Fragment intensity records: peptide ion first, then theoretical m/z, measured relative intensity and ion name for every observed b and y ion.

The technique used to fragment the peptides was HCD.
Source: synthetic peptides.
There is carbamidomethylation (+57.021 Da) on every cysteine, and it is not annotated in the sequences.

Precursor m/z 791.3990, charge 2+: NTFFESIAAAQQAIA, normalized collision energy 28
(203.139, 100.0) y2; (216.098, 78.6) b2;
(363.166, 91.1) b3; (510.235, 60.1) b4;
(639.277, 49.1) b5; (726.309, 39.6) b6;
(910.430, 57.2) b8; (981.468, 55.6) b9;
(1052.505, 39.7) b10; (1379.659, 75.0) b13

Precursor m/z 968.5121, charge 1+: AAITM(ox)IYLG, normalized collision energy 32
(143.081, 3.3) b2; (189.123, 3.7) y2;
(256.166, 18.2) b3; (352.187, 3.7) y3;
(357.213, 31.8) b4; (465.271, 1.6) y4;
(504.249, 100.0) b5; (612.306, 1.5) y5;
(617.333, 37.4) b6; (780.396, 14.3) b7;
(893.480, 1.1) b8

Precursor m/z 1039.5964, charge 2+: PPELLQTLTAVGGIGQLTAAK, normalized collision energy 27
(147.113, 11.6) y1; (218.150, 10.5) y2;
(289.187, 12.0) y3; (324.155, 11.7) b3;
(390.235, 19.8) y4; (437.239, 17.7) b4;
(503.319, 13.5) y5; (550.324, 8.6) b5;
(678.382, 9.8) b6; (688.399, 34.0) y7;
(779.430, 28.9) b7; (858.504, 16.6) y9;
(892.514, 50.4) b8; (915.526, 100.0) y10;
(1014.594, 49.5) y11; (1064.599, 15.1) b10;
(1085.631, 40.3) y12; (1163.667, 28.5) b11;
(1186.679, 72.8) y13; (1299.763, 38.7) y14

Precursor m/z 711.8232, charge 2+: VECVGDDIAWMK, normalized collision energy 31
(147.113, 8.3) y1; (229.118, 35.7) b2;
(278.153, 17.4) y2; (389.149, 41.7) b3;
(464.233, 25.5) y3; (488.217, 1.3) b4;
(517.752, 1.1) y9++; (535.270, 23.2) y4;
(597.768, 5.2) y10++; (648.354, 12.7) y5;
(660.266, 2.2) b6; (763.381, 11.8) y6;
(775.293, 1.5) b7; (878.408, 10.5) y7;
(935.429, 100.0) y8; (1034.498, 31.7) y9;
(1194.528, 25.8) y10; (1323.571, 2.5) y11

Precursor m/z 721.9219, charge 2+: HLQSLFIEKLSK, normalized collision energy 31
(147.113, 17.4) y1; (234.145, 23.4) y2;
(251.150, 100.0) b2; (347.229, 16.0) y3;
(379.209, 10.3) b3; (466.241, 4.0) b4;
(475.324, 13.9) y4; (548.811, 1.7) b9++;
(579.325, 10.0) b5; (596.850, 6.7) y10++;
(604.366, 9.2) y5; (605.353, 17.2) b10++;
(648.869, 11.1) b11++; (653.392, 7.6) y11++;
(717.451, 5.7) y6; (726.393, 16.6) b6;
(839.477, 14.6) b7; (864.519, 14.0) y7;
(968.520, 21.0) b8; (977.603, 6.1) y8;
(1064.635, 20.3) y9; (1096.615, 7.6) b9;
(1192.694, 44.9) y10; (1209.699, 4.4) b10;
(1296.731, 2.8) b11; (1305.778, 14.6) y11

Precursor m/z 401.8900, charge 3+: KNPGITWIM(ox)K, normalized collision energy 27
(147.113, 41.7) y1; (199.113, 5.3) b4++;
(243.145, 16.6) b2; (294.148, 51.7) y2;
(297.159, 10.8) y4++; (306.179, 9.3) b6++;
(347.683, 19.7) y5++; (397.219, 85.6) b4;
(407.232, 100.0) y3; (510.303, 80.2) b5;
(538.284, 4.3) y9++; (593.312, 77.6) y4;
(611.351, 16.1) b6; (694.359, 37.7) y5

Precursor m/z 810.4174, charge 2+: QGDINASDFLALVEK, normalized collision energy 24
(147.113, 13.1) y1; (186.087, 18.9) b2;
(276.155, 47.7) y2; (301.114, 56.8) b3;
(375.224, 51.3) y3; (414.198, 31.6) b4;
(488.308, 34.1) y4; (528.241, 16.0) b5;
(559.345, 34.4) y5; (599.278, 16.6) b6;
(603.822, 4.7) y11++; (660.364, 3.4) y12++;
(672.429, 18.0) y6; (686.310, 3.6) b7;
(819.497, 22.7) y7; (934.524, 32.2) y8;
(948.406, 2.7) b9; (1021.556, 100.0) y9;
(1061.490, 3.4) b10; (1092.594, 67.5) y10;
(1132.527, 6.8) b11; (1206.636, 88.7) y11;
(1245.611, 6.2) b12; (1319.721, 17.4) y12;
(1344.679, 4.4) b13; (1434.747, 9.4) y13;
(1473.722, 1.9) b14; (1491.769, 5.2) y14

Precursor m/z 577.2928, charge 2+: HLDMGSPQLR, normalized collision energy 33
(175.119, 8.7) y1; (251.150, 66.3) b2;
(288.203, 1.3) y2; (366.177, 12.7) b3;
(394.708, 0.2) y7++; (416.262, 0.3) y3;
(497.218, 3.8) b4; (513.314, 7.5) y4;
(554.239, 1.4) b5; (600.346, 3.5) y5;
(641.271, 3.6) b6; (657.368, 16.5) y6;
(788.408, 36.3) y7; (866.383, 2.0) b8;
(903.435, 100.0) y8; (979.467, 1.1) b9;
(1016.519, 39.9) y9

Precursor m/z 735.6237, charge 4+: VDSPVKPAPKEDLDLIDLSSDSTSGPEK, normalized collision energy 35
(147.113, 22.6) y1; (187.108, 21.5) y3++;
(215.103, 58.8) b2; (276.155, 3.9) y2;
(302.135, 25.9) b3; (353.174, 7.5) y7++;
(373.208, 70.6) y3; (399.187, 25.2) b4;
(430.230, 95.8) y4; (498.256, 37.0) b5;
(517.262, 82.6) y5; (574.819, 5.2) b11++;
(618.309, 43.7) y6; (626.351, 14.2) b6;
(632.333, 21.2) b12++; (688.875, 13.1) b13++;
(705.341, 80.6) y7; (723.404, 11.2) b7;
(746.388, 77.9) b14++; (794.441, 41.4) b8;
(802.930, 39.7) b15++; (820.368, 58.0) y8;
(859.472, 7.6) b16++; (907.400, 92.7) y9;
(916.986, 40.6) b17++; (994.432, 100.0) y10;
(1019.588, 4.4) b10; (1148.631, 6.5) b11;
(1222.543, 19.8) y12; (1263.658, 6.0) b12;
(1491.769, 3.6) b14

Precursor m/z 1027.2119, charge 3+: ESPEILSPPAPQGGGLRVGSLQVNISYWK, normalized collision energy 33
(147.113, 8.5) y1; (314.135, 8.3) b3;
(333.192, 15.3) y2; (443.177, 16.6) b4;
(496.255, 8.6) y3; (556.261, 13.5) b5;
(583.287, 15.7) y4; (669.345, 8.2) b6;
(696.372, 3.3) y5; (756.377, 5.0) b7;
(775.428, 18.0) y13++; (810.414, 6.0) y6;
(909.483, 3.3) y7; (1021.520, 5.9) b10;
(1030.058, 22.7) y19++; (1037.542, 6.6) y8;
(1065.576, 4.4) y20++; (1114.103, 18.8) y21++;
(1162.629, 100.0) y22++; (1206.145, 33.0) y23++;
(1262.687, 14.6) y24++

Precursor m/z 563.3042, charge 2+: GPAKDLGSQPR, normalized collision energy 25
(155.081, 17.5) b2; (175.119, 1.5) y1;
(226.119, 19.2) b3; (272.172, 17.2) y2;
(354.214, 24.2) b4; (400.230, 9.1) y3;
(450.749, 44.3) y8++; (469.241, 25.3) b5;
(486.267, 12.9) y9++; (487.262, 11.3) y4;
(534.793, 19.1) y10++; (544.284, 55.5) y5;
(582.325, 25.5) b6; (639.346, 4.7) b7;
(657.368, 41.5) y6; (726.378, 4.1) b8;
(772.395, 100.0) y7; (854.437, 11.7) b9;
(900.490, 17.4) y8; (971.527, 20.3) y9

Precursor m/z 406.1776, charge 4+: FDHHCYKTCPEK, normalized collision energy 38
(147.113, 59.7) y1; (187.108, 9.5) y3++;
(263.103, 5.0) b2; (276.155, 25.5) y2;
(373.208, 100.0) y3; (400.162, 16.5) b3;
(533.239, 18.3) y4; (537.220, 5.5) b4;
(611.771, 14.9) y9++; (634.286, 20.0) y5;
(697.251, 9.3) b5; (762.381, 13.5) y6;
(860.314, 3.9) b6; (925.445, 5.2) y7